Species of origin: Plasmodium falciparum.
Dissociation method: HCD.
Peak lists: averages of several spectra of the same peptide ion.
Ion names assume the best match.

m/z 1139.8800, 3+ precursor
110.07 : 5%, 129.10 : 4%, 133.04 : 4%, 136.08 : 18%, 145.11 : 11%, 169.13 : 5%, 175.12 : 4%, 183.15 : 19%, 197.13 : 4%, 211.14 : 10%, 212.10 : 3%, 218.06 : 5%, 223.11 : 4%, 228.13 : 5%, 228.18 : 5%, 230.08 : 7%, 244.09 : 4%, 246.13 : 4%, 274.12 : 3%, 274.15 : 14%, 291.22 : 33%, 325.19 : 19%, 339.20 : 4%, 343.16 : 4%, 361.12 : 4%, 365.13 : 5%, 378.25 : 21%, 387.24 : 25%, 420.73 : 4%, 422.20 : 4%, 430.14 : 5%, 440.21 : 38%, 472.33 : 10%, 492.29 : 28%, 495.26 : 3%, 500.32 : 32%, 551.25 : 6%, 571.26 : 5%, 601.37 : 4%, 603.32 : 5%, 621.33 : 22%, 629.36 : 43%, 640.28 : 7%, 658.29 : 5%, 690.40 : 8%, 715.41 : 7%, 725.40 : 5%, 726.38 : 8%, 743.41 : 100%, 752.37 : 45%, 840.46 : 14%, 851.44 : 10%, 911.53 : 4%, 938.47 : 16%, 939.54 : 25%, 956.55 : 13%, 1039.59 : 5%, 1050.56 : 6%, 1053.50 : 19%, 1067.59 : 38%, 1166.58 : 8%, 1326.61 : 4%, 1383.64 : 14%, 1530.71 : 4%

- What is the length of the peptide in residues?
  Number of residues: 27.

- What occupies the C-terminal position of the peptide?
  It is lysine (K).

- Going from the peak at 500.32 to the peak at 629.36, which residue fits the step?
  The separation is 129.04, consistent with glutamate (E) at residue mass 129.04.

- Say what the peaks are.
  291.22 y1 +K[+144.1021]
378.25 y2 +S
492.29 y3 +N
621.33 y4 +E
752.37 y5 +M
851.44 y6 +V
938.47 y7 +S
1053.50 y8 +D
1166.58 y9 +L
1326.61 y10 +C[+57.0215]
1383.64 y11 +G
1530.71 y12 +F
274.15 b1 +[+144.1021]-E
387.24 b2 +L
500.32 b3 +L
629.36 b4 +E
743.41 b5 +N
840.46 b6 +P
939.54 b7 +V
1067.59 b8 +Q
603.32 y4-H2O
725.40 b5-H2O
726.38 b5-NH3
1050.56 b8-NH3
472.33 a3
601.37 a4
715.41 a5
911.53 a7
1039.59 a8
169.13 internal PV-CO
183.15 internal PI-CO
197.13 internal PV
211.14 internal PI
212.10 internal NP
218.06 internal GC[+57.0215]
228.13 internal VQ
230.08 internal ND
244.09 internal EN
246.13 internal C[+57.0215]L-CO
274.12 internal C[+57.0215]L
325.19 internal PVQ
339.20 internal QPI
343.16 internal IND
361.12 internal NDM
365.13 internal FGC[+57.0215]
440.21 internal ENPV
571.26 internal PINDM
658.29 internal PINDMS
133.04 C(cam) immonium
136.08 Y immonium
145.11 cleaved tag

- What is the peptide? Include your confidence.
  {"[+144.1021]-ELLENPVQPINDMSYFGC[+57.0215]LDSVMENSK[+144.1021]": 0.99}